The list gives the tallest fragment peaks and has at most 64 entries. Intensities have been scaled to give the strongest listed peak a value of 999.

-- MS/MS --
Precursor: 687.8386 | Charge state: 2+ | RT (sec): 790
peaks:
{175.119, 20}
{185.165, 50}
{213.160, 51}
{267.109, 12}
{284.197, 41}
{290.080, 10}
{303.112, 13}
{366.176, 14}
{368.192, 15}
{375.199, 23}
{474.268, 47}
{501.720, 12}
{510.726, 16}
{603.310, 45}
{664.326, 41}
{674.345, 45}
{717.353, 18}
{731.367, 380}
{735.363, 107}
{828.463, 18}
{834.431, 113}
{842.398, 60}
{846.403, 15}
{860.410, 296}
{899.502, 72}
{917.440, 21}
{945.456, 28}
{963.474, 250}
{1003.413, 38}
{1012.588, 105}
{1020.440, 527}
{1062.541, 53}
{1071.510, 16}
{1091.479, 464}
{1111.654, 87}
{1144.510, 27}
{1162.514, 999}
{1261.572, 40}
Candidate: LVAAC[Carbamidomethyl]EGAEVAER
Chance of being right: 99%
Modifications: carbamidomethylation on C5
Molecular formula: C56H95N17O21S
Calculated mass: 1373.6609 Da
Matched intensity: 76%
Bond coverage: 11 of 12
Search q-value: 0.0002
Precursor neutral mass: 1373.663 Da
Order not shown by the fragments: L1-V2
Marked peaks: [(1162.514, "y11"), (1020.440, "y9"), (1091.479, "y10"), (731.367, "y7"), (860.410, "y8"), (842.398, "y8-H2O"), (213.160, "b2"), (185.165, "a2"), (474.268, "y4"), (674.345, "y6"), (603.310, "y5"), (284.197, "b3"), (1003.413, "y9-NH3"), (1144.510, "y11-H2O"), (375.199, "y3"), (175.119, "y1"), (510.726, "y9++"), (1071.510, "b11"), (303.112, "internal-AAC[Carbamidomethyl]"), (501.720, "y9-H2O++"), (290.080, "internal-C[Carbamidomethyl]E")]

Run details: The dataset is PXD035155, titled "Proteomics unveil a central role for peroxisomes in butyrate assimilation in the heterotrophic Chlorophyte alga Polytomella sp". Source organism: Polytomella sp. SAG 198.80. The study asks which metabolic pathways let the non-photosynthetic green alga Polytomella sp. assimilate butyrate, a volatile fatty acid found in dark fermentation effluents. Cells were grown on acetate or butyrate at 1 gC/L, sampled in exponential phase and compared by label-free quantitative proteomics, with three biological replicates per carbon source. Enzyme used for proteolysis: trypsin. For these measurements the instrument was Q Exactive HF.